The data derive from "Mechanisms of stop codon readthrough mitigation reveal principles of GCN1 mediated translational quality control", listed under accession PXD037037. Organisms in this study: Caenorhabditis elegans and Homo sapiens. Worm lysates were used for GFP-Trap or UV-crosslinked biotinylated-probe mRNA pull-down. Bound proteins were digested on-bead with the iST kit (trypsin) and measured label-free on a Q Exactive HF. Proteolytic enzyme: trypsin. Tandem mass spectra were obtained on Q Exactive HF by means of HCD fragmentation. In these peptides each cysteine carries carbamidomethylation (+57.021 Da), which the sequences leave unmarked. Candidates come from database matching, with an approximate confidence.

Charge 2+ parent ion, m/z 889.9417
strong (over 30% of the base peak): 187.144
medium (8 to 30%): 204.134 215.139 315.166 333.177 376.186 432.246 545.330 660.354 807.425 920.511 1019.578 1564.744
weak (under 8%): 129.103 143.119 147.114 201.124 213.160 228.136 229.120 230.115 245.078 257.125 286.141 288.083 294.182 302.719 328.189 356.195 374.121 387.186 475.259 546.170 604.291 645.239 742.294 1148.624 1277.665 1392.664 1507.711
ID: TLGDDEEVLFDLVEGK (confidence 0.99)
PTMs: none | Monoisotopic mass: 1777.8622 Da | Share of listed intensity explained: 88% | Residues whose order the peaks leave open: T1-L2
Ion assignments:
129.103  y(1)-H2O
147.114  y(1)
187.144  a(2)
201.124  int EV-CO
204.134  y(2)
213.160  int VL
215.139  b(2)
229.120  int EV
245.078  int DE
286.141  int LGD
288.083  int GDD
315.166  y(3)-H2O
328.189  int DLV
333.177  y(3)
374.121  int DEE
376.186  int LFD
387.186  b(4)
432.246  y(4)
475.259  int VLFD
545.330  y(5)
660.354  y(6)
742.294  b(7)-H2O
807.425  y(7)
920.511  y(8)
1019.578  y(9)
1148.624  y(10)
1277.665  y(11)
1507.711  y(13)
1564.744  y(14)